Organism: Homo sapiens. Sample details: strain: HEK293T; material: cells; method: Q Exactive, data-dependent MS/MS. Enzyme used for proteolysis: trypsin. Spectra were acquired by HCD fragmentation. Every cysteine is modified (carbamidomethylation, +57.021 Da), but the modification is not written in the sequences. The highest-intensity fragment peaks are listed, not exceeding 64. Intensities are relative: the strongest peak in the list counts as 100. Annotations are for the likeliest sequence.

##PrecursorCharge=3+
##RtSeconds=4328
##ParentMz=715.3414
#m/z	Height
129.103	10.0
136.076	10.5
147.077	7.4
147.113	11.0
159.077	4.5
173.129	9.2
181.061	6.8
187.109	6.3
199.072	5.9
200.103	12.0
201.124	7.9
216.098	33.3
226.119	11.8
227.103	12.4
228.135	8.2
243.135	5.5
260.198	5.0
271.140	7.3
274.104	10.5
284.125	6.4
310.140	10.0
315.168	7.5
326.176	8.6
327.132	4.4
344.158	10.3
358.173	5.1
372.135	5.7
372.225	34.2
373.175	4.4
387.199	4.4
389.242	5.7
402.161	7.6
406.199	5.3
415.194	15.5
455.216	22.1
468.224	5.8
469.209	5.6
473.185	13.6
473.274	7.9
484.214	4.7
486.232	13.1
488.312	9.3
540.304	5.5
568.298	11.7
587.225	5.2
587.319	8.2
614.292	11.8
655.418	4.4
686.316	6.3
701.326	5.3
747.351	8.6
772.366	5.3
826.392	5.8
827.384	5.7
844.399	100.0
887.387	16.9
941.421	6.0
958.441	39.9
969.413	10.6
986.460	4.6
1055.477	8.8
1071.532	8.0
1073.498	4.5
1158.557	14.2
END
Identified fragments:
- 844.399: y7
- 958.441: y8
- 372.225: y3
- 216.098: b2
- 887.387: b9
- 415.194: b4
- 1158.557: y10
- 473.185: int(PCNT)
- 486.232: b5
- 200.103: int(QA)
- 226.119: int(PQ)
- 614.292: b6
- 147.113: y1
- 274.104: int(SAD)
- 344.158: b3
- 129.103: y1-H2O
- 173.129: int(SL-CO)
- 1055.477: b11-H2O
- 747.351: y6
- 587.319: y5
- 228.135: y4-H2O^2
- 1071.532: y9
- 473.274: y4
- 201.124: int(SL)
- 402.161: int(QSAD)
- 315.168: int(SLN)
- 271.140: int(QAA)
- 187.109: int(VS)
- 941.421: y8-NH3
- 199.072: b2-NH3
- 826.392: y7-H2O
- 468.224: b5-H2O
- 827.384: y7-NH3
- 372.135: int(NPC)
- 469.209: b5-NH3
- 772.366: b8
- 701.326: b7
- 358.173: int(AAQS)
- 986.460: b10
- 1073.498: b11
- 159.077: int(SA)
- 373.175: int(SADV)
- 327.132: b3-NH3
- 387.199: a4
Possible identities:
#1 SQQAAQSADVSLNPCNTPQK, 0.99
Mods: only the fixed ones | Molecular formula: C86H142N28O34S | Theoretical neutral mass: 2142.9964 Da | Mass error: +2.8 ppm | Taxon: Homo sapiens | Residues the ladder does not order: S1-Q2, P18-Q19